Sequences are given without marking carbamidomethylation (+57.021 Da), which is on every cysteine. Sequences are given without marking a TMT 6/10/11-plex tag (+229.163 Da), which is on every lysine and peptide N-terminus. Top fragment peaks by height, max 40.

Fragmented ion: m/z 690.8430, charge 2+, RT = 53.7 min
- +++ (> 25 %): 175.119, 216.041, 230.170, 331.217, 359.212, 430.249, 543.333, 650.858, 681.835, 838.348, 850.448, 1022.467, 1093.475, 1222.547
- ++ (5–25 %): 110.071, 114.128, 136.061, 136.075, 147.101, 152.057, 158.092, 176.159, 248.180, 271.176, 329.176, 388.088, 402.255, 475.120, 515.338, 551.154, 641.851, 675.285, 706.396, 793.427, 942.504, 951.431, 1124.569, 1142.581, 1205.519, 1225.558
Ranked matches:
* EAIYSGY[Phospho]IR (prob. 0.99)
PTMs: phosphorylation on Y7
Formula: C57[13C]4H95N13[15N]O20P
Monoisotopic mass: 1379.6689 Da
From protein: Structural maintenance of chromosomes flexible hinge domain-containing protein 1 (SMCHD1, A6NHR9)
Residues: 280-288
Protein's organism: Homo sapiens
Observed mass: 1379.671 Da
Order taken from the database: none
Ion assignments: 175.119 -> y1 | 675.285 -> y5 | 838.348 -> y6 | 951.431 -> y7 | 1022.467 -> y8 | 359.212 -> b1 | 430.249 -> b2 | 543.333 -> b3 | 706.396 -> b4 | 793.427 -> b5 | 850.448 -> b6 | 1093.475 -> b7 | 158.092 -> y1-NH3 | 271.176 -> y2-NH3 | 331.217 -> a1 | 402.255 -> a2 | 515.338 -> a3 | 641.851 -> p-H3PO4++ | 681.835 -> p-H2O++ | 388.088 -> int. SGY[Phospho] | 551.154 -> int. YSGY[Phospho] | 136.075 -> Imm-Y | 216.041 -> Imm-Y(ph) | 230.170 -> cleaved tag

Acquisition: Organism: Homo sapiens. Recorded for this sample: strain: patient-derived xenograft line GBM12; material: glioblastoma xenograft tumour tissue; health: glioblastoma; method: TMT5plex labelling. Enzyme used for proteolysis: trypsin. How were the ions fragmented? By HCD.